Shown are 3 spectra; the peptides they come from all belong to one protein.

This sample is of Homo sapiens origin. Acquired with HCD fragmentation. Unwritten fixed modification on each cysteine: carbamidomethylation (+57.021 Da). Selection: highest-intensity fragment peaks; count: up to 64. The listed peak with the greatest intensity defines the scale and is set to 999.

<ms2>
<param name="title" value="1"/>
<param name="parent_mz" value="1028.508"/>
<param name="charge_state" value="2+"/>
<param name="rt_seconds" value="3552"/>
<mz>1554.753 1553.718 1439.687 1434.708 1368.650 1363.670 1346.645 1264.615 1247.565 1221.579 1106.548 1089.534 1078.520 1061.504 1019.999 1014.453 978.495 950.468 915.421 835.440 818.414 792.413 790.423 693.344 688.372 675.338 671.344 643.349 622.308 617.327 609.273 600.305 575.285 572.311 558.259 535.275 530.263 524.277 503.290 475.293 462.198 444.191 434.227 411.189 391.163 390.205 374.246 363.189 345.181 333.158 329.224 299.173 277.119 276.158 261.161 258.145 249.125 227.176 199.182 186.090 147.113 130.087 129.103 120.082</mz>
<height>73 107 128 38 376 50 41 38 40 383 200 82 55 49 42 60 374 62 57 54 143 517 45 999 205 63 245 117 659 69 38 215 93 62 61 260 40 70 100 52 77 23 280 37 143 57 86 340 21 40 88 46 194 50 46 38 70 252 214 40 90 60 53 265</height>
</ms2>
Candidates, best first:
  LLFENAFDQWVASTASEK (very strong, 99%)
Peak identities:
| m/z | ion |
|---|---|
| 693.34 | y7 |
| 622.31 | y6 |
| 792.41 | y8 |
| 1221.58 | y11 |
| 1368.65 | y12 |
| 978.50 | y9 |
| 363.19 | y3 |
| 434.23 | y4 |
| 120.08 | imm(F) |
| 535.28 | y5 |
| 227.18 | b2 |
| 671.34 | b6-NH3 |
| 600.31 | b5-NH3 |
| 199.18 | a2 |
| 688.37 | b6 |
| 1106.55 | y10 |
| 277.12 | int(FE) |
| 818.41 | b7-NH3 |
| 391.16 | int(FEN) |
| 1439.69 | y13 |
| 1553.72 | y14 |
| 503.29 | b4 |
| 147.11 | y1 |
| 374.25 | b3 |
| 1089.53 | y10-NH3 |
| 462.20 | int(FENA) |
| 249.13 | int(FE-CO) |
| 617.33 | b5 |
| 675.34 | y7-H2O |
| 950.47 | b8 |
| 130.09 | y1-NH3 |
| 390.21 | int(LFE) |
| 915.42 | y16++ |
| 1078.52 | b9 |
| 835.44 | b7 |
| 129.10 | y1-H2O |
| 475.29 | a4 |
| 1363.67 | b11 |
| 276.16 | y2 |
| 1061.50 | b9-NH3 |
| 261.16 | int(LF) |
| 1020.00 | p-NH3++ |
| 1346.65 | b11-NH3 |
| 1247.57 | b10-NH3 |
| 333.16 | int(NAF) |
| 1264.62 | b10 |
| 1434.71 | b12 |
| 258.15 | y2-H2O |
| 345.18 | y3-H2O |

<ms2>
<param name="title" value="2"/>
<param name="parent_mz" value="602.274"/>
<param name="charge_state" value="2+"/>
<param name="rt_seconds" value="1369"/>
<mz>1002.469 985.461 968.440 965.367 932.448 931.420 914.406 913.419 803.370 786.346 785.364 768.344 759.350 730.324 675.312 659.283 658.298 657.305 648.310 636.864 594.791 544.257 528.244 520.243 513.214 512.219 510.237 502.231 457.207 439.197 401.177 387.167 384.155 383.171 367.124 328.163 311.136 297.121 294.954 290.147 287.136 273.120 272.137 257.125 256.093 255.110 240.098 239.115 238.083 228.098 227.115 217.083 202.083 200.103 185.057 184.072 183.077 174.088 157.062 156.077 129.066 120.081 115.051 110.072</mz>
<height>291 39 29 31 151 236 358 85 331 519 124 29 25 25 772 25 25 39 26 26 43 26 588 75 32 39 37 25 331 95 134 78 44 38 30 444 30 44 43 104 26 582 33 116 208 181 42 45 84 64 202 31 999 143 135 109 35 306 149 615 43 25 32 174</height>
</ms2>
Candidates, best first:
  NSAQQFAETAH (very strong, 99%)
Peak identities:
| m/z | ion |
|---|---|
| 202.08 | b2 |
| 675.31 | y6 |
| 156.08 | y1 |
| 528.24 | y5 |
| 273.12 | b3 |
| 786.35 | y7-NH3 |
| 328.16 | y3 |
| 914.41 | y8-NH3 |
| 457.21 | y4 |
| 803.37 | y7 |
| 174.09 | a2 |
| 1002.47 | y9 |
| 256.09 | b3-NH3 |
| 227.12 | y2 |
| 255.11 | b3-H2O |
| 110.07 | imm(H) |
| 200.10 | int(AQ) |
| 185.06 | b2-NH3 |
| 401.18 | b4 |
| 785.36 | y7-H2O |
| 257.13 | int(QQ) |
| 184.07 | b2-H2O |
| 439.20 | y4-H2O |
| 913.42 | y8-H2O |
| 384.16 | b4-NH3 |
| 657.31 | y6-H2O |
| 383.17 | b4-H2O |
| 510.24 | y5-H2O |
| 287.14 | int(SAQ) |
| 730.32 | b7-NH3 |
| 659.28 | b6-NH3 |
| 658.30 | b6-H2O |
| 120.08 | imm(F) |

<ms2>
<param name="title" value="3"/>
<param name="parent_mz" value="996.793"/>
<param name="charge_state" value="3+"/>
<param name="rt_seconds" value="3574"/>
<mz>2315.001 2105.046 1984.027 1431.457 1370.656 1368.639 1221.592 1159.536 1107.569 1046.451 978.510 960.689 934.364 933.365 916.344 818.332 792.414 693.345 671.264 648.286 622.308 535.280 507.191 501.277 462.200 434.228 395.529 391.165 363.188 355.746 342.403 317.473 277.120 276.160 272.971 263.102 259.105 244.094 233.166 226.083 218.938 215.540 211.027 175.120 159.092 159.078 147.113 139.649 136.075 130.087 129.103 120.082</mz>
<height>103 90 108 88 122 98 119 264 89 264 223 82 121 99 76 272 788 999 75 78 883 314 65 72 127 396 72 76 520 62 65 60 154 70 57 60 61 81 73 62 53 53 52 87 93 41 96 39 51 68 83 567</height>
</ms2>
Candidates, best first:
  PNGDSAEFDLLFENAFDQWVASTASEK (very strong, 99%)
Peak identities:
| m/z | ion |
|---|---|
| 693.35 | y7 |
| 622.31 | y6 |
| 792.41 | y8 |
| 120.08 | imm(F) |
| 363.19 | y3 |
| 434.23 | y4 |
| 535.28 | y5 |
| 818.33 | b8 |
| 1046.45 | b10 |
| 1159.54 | b11 |
| 978.51 | y9 |
| 277.12 | int(EF) |
| 462.20 | int(FENA) |
| 1221.59 | y11 |
| 933.37 | b9 |
| 1368.64 | y12 |
| 147.11 | y1 |
| 159.09 | imm(W) |
| 129.10 | y1-H2O |
| 244.09 | int(EN) |
| 391.17 | int(FEN) |
| 916.34 | b9-NH3 |
| 671.26 | b7 |
| 276.16 | y2 |
| 130.09 | y1-NH3 |
| 226.08 | int(EN-H2O) |
| 263.10 | int(FD) |
| 159.08 | int(SA) |

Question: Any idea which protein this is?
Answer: Syntaxin-binding protein 6 (STXBP6, Q8NFX7).

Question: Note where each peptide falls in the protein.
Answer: PNGDSAEFDLLFENAFDQWVASTASEK (93-119), LLFENAFDQWVASTASEK (102-119), NSAQQFAETAH (192-202).

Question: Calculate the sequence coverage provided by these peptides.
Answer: The sequence coverage is 38 of 210 residues, equal to 18%.